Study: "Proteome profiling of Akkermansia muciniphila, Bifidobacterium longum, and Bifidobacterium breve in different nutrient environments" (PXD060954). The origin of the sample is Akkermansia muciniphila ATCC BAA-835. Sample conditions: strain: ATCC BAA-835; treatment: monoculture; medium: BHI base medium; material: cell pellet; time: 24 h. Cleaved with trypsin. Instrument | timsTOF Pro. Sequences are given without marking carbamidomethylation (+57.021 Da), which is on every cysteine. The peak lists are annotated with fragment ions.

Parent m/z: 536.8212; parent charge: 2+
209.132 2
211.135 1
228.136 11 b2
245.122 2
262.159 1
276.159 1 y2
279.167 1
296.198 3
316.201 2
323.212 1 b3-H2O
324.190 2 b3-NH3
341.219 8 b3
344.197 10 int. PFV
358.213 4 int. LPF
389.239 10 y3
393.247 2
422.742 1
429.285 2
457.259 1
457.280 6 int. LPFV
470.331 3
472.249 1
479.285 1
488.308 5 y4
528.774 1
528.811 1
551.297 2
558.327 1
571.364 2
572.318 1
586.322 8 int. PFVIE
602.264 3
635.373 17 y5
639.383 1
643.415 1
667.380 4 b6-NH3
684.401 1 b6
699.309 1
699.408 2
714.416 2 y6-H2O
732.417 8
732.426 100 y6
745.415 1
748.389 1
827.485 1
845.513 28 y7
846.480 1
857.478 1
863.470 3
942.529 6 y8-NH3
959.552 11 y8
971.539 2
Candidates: {"LNLPFVIEK": "99%"}
Modifications: none
Monoisotopic mass: 1071.6328 Da
Precursor mass error: -4.6 ppm
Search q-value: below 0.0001
From protein: Alpha/beta hydrolase (Amuc_0194, B2UM89)
Position in protein: 90-98